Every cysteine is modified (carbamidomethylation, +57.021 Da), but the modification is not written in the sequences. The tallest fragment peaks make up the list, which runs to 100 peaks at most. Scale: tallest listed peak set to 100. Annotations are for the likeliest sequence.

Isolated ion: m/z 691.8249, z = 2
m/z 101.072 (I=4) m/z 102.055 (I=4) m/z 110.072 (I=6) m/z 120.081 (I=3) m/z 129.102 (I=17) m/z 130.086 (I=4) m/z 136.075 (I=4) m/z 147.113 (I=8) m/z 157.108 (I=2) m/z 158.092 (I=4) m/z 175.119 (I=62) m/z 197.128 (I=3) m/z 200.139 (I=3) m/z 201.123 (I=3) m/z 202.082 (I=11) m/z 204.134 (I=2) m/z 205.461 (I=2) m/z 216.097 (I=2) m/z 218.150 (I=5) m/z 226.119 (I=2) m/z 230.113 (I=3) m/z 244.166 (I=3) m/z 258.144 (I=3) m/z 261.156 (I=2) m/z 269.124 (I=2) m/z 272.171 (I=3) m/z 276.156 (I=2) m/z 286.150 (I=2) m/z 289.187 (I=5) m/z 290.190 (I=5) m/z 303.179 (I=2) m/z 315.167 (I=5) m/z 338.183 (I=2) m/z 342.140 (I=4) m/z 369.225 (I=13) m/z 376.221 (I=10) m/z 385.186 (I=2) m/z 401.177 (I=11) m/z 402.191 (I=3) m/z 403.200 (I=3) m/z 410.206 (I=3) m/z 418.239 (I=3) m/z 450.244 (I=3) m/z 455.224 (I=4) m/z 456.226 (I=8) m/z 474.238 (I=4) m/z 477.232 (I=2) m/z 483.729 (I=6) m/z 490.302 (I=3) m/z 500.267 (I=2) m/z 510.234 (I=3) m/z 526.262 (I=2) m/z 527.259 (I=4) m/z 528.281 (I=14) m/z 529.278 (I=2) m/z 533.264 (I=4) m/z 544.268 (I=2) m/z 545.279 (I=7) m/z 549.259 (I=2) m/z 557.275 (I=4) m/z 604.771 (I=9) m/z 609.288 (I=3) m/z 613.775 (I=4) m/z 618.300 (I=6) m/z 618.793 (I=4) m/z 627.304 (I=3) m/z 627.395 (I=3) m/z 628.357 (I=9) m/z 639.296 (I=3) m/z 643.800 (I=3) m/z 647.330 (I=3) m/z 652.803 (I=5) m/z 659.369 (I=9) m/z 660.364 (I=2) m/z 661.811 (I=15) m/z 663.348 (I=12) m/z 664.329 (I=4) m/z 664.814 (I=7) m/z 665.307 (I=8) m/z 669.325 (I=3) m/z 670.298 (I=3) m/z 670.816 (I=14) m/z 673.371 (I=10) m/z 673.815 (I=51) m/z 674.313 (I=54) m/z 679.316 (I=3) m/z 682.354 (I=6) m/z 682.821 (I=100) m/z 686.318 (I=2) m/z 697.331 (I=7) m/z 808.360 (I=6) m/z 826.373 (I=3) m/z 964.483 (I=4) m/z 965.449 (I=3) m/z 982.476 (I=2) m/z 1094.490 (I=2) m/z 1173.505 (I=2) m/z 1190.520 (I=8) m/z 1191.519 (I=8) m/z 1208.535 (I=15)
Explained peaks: y1 175.119, y5 697.331, y6 826.373, y7 982.476, y8²⁺ 549.259, y9²⁺ 627.304, b2 286.150, b3 401.177, b4 557.275, b5 686.318, b9 1208.535, b9²⁺ 604.771, y1-H2O 157.108, y1-NH3 158.092, y5-H2O 679.316, y6-H2O 808.360, y7-NH3 965.449, y9-H2O²⁺ 618.300, y9-NH3²⁺ 618.793, b2-NH3 269.124, b9-H2O 1190.520, b9-NH3 1191.519, a1 102.055, precursor-H2O²⁺ 682.821, immonium F 120.081, immonium Y 136.075
Rank 1: ERDREPYFDR
Est. probability: 99%
Runners-up: -
Modifications: none | Chemical formula: C59H87N19O20 | Monoisotopic mass: 1381.6375 Da | Mass error: -1.6 ppm | Intensity explained: 38% | Stretches of unproven order: P6-D9

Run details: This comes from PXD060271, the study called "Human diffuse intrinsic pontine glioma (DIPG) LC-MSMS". The sample is from Homo sapiens. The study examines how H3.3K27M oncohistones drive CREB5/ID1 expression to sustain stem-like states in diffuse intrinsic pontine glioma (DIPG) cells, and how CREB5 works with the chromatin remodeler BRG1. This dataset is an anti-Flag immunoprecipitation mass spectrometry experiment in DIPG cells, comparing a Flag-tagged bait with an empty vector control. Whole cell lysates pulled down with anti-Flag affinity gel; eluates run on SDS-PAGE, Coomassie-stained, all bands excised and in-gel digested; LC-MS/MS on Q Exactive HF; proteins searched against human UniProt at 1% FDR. Digestion protease: trypsin. Instrument: Q Exactive HF (fragmentation by HCD).